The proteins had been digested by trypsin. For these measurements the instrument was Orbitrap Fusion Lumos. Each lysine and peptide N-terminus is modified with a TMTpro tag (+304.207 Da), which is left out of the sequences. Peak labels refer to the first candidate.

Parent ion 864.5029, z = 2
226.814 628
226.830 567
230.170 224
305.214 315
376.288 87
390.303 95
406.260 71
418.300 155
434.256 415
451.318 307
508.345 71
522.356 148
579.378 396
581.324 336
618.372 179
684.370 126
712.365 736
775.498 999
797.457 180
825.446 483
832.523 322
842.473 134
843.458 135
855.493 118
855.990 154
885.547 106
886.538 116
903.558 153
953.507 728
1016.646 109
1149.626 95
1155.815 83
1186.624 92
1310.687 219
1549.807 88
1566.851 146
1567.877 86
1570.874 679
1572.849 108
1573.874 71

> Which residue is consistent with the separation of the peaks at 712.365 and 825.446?
With a residue mass of 113.084, leucine or isoleucine (L/I) matches the gap of 113.081.

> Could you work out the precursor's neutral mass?
It is 1726.991 Da, since (m/z − 1.00728) × 2 gives that value.

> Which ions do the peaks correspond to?
305.214 = whole tag | 406.260 = a_1 | 434.256 = b_1 | 451.318 = y_1 | 522.356 = y_2 | 579.378 = y_3 | 581.324 = b_2 | 684.370 = a_3 | 712.365 = b_3 | 775.498 = y_5 | 797.457 = a_4 | 825.446 = b_4 | 855.493 = prec-H2O 2+ | 855.990 = prec-NH3 2+ | 886.538 = y_6-NH3 | 903.558 = y_6 | 953.507 = b_5 | 1016.646 = y_7 | 1149.626 = b_7

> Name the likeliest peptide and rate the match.
EFMIQPVGAK
Confidence: 0.99